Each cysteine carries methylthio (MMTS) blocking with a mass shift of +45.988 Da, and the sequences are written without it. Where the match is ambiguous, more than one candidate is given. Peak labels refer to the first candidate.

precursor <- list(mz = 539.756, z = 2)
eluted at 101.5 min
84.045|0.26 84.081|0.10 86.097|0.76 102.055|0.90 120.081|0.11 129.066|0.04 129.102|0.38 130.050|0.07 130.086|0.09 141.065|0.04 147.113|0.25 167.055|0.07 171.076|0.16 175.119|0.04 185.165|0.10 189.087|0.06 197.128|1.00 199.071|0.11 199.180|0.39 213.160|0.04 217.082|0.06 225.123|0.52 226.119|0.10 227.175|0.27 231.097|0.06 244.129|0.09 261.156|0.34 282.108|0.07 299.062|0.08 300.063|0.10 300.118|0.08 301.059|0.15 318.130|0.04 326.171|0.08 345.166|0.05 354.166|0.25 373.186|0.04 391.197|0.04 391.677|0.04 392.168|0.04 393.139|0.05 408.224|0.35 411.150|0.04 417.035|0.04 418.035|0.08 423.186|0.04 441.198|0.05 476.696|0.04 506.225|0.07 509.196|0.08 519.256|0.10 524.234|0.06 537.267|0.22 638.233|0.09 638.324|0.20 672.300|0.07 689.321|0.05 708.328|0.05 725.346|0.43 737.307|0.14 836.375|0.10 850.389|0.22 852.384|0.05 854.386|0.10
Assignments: 147.113 y1, 261.156 y2, 408.224 y3, 537.267 y4, 725.346 y6, 854.386 y7, 225.123 b2, 354.166 b3, 441.198 b4, 129.102 y1-H2O, 130.086 y1-NH3, 244.129 y2-NH3, 391.197 y3-NH3, 519.256 y4-H2O, 836.375 y7-H2O, 423.186 b4-H2O, 524.234 b5-H2O, 84.045 a1, 197.128 a2, 326.171 a3, 171.076 ST-H2O internal, 189.087 ST internal, 199.071 ES-H2O internal, 217.082 ES internal, 231.097 TE internal, 300.118 EST-H2O internal, 318.130 EST internal, 84.081 immonium K-NH3, 86.097 immonium L/I, 102.055 immonium E, 120.081 immonium F
Peptide candidates: {"(pyro)-QLESTEFNK": "99%"}
Calculated monoisotopic mass: 1077.4979 Da
Share of listed intensity explained: 71%
Bonds covered: 7 of 8
From protein: PHD finger protein 3 (PHF3, Q92576)
Location: 410-418
Organism: Homo sapiens
Measured neutral mass: 1077.497 Da

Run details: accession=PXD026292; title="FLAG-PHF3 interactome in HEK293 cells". The biological material was derived from Homo sapiens. Recorded for this sample: strain: HEK293T; material: cells (anti-FLAG immunoprecipitate); time: 48 h after transfection. Digestion enzyme: trypsin. The instrument in this experiment was Q Exactive; ions were fragmented by HCD.